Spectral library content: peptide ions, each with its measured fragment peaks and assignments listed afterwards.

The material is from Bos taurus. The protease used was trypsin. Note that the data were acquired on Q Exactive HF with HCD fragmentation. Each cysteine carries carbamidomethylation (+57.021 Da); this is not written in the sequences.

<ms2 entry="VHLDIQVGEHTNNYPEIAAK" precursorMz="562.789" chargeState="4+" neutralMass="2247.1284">
<productMz>110.071 120.081 127.039 129.102 130.087 136.076 143.081 147.113 166.061 171.076 173.128 175.119 183.113 183.149 200.139 201.122 215.141 218.150 227.102 228.137 237.135 252.171 260.108 272.125 284.161 289.188 314.687 340.186 345.222 402.276 403.729 454.246 465.244 503.330 527.285 537.266 545.306 555.281 578.327 586.821 613.344 628.364 632.377 672.352 680.359 680.861 699.805 700.325 706.388 710.394 729.362 735.800 762.413 776.377 776.895 798.377 806.454 864.502 911.460 916.456 933.461 934.467 1047.553 1089.602</productMz>
<y>34 60 11 100 12 76 11 38 16 61 19 29 19 18 76 15 13 36 16 16 40 13 10 46 15 17 12 11 13 17 30 28 19 31 12 14 55 15 17 12 12 59 19 15 11 35 21 12 14 46 18 39 11 12 13 10 70 24 23 10 19 30 10 42</y>
<annotation>"imm(H)" "" "" "y1-H2O" "y1-NH3" "imm(Y)" "" "y1" "" "" "" "" "" "" "y2-H2O" "y2-NH3" "" "y2" "" "" "b2" "" "" "" "" "y3" "y6²⁺" "internal PEI" "" "y4" "" "" "b4" "" "" "" "" "" "b5" "" "" "y6" "" "" "" "" "" "" "b6" "" "b13²⁺" "" "" "" "" "" "" "" "" "" "" "" "" ""</annotation>
</ms2>
Certainty: 0.99

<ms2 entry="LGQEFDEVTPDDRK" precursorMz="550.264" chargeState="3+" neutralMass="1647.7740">
<productMz>110.071 120.081 129.102 143.118 147.113 171.112 175.119 183.113 186.087 187.144 201.123 203.119 215.139 229.118 244.166 245.077 245.127 249.124 251.120 251.151 260.198 263.102 289.084 290.146 291.083 299.169 303.214 305.182 315.126 315.663 346.168 363.199 366.183 374.131 376.182 392.142 418.241 478.224 502.225 532.286 533.269 540.787 541.277 576.301 589.285 593.251 630.318 687.332 690.840 717.340 724.290 731.366 740.373 775.893 785.343 830.431 871.359 884.419 943.509 959.471 982.386 1000.402 1074.509 1080.575</productMz>
<y>10 16 9 19 14 19 18 8 9 39 68 8 11 53 6 6 5 6 11 5 16 5 5 5 6 4 6 8 4 15 4 17 4 4 8 4 16 19 8 6 8 8 4 4 6 41 44 4 11 11 44 30 8 8 6 23 100 19 14 4 6 27 8 6</y>
<annotation>"" "imm(F)" "y1-H2O" "a2" "y1" "b2" "" "" "" "" "" "" "" "" "" "" "" "" "" "" "" "" "" "" "" "b3" "y2" "" "internal GQE" "y5²⁺" "" "" "y6²⁺" "internal EFD-H2O" "" "internal EFD" "y3" "" "" "" "y4" "" "" "" "" "" "y5" "" "" "" "" "y6" "" "" "" "y7" "" "" "" "y8" "" "" "y9" ""</annotation>
</ms2>
Certainty: 0.99